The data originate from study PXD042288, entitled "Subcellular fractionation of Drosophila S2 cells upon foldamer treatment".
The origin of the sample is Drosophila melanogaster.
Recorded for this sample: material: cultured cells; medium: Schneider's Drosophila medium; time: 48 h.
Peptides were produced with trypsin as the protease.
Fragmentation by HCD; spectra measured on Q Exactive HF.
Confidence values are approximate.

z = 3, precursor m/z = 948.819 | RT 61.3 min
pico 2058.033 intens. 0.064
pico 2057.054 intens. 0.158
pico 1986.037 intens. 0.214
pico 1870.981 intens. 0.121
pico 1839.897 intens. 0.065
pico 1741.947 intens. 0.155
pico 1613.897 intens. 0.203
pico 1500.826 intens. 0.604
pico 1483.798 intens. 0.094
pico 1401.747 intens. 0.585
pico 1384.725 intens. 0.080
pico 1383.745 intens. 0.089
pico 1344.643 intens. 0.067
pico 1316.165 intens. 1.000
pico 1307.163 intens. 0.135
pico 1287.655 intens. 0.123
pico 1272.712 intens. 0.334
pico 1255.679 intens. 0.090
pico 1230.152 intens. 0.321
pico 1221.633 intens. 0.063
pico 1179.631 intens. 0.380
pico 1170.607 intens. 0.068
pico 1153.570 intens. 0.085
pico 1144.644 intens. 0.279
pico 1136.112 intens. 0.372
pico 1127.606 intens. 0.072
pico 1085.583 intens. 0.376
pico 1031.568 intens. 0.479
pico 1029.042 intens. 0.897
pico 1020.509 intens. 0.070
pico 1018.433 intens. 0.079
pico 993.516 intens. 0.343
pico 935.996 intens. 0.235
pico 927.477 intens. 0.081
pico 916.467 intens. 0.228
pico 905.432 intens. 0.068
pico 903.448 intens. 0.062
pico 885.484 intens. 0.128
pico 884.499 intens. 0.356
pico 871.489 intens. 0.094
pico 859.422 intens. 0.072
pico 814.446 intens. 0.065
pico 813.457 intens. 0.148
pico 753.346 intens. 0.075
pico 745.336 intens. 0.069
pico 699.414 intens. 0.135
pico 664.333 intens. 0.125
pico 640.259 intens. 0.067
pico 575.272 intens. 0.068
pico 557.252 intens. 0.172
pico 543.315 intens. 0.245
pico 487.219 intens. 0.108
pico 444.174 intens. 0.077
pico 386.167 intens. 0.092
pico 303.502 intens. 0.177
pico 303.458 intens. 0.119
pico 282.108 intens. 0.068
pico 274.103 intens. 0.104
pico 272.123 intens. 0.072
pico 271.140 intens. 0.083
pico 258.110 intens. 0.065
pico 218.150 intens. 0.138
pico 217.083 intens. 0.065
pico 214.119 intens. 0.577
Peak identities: 1316.165 -> y24^2, 1029.042 -> y18^2, 1500.826 -> y13, 1401.747 -> y12, 214.119 -> b2, 1031.568 -> y9, 1179.631 -> y21^2, 1085.583 -> y19^2, 1136.112 -> y20^2, 884.499 -> y8, 993.516 -> y17^2, 1272.712 -> y11, 1230.152 -> y22^2, 1144.644 -> y10, 543.315 -> y5, 935.996 -> y16^2, 1986.037 -> y17, 1613.897 -> y14, 2057.054 -> y18, 1741.947 -> y15, 813.457 -> y7, 218.150 -> y2, 699.414 -> y6, 1307.163 -> y24-H2O^2, 1287.655 -> y23^2, 1870.981 -> y16, 487.219 -> b5, 274.103 -> int GDT, 871.489 -> y15^2, 1483.798 -> y13-NH3, 386.167 -> b4, 1255.679 -> y11-NH3, 1383.745 -> y12-H2O, 271.140 -> b3, 927.477 -> y16-NH3^2, 1384.725 -> y12-NH3, 444.174 -> int ADEQ, 859.422 -> b9, 272.123 -> int VGD, 1127.606 -> y10-NH3, 1020.509 -> y18-NH3^2, 1170.607 -> y21-H2O^2, 1344.643 -> b13, 258.110 -> int EQ, 217.083 -> int DT, 1221.633 -> y22-NH3^2
Best candidate: NVGDTSTLADEQIVEQLFANRPVEAK
Chance of being right: 99%
Alternative assignments: none in contention
PTMs: none; Molecular formula: C122H198N34O44; Explained intensity: 86%; Backbone bonds with an ion: 21 of 25; Taxon: Drosophila melanogaster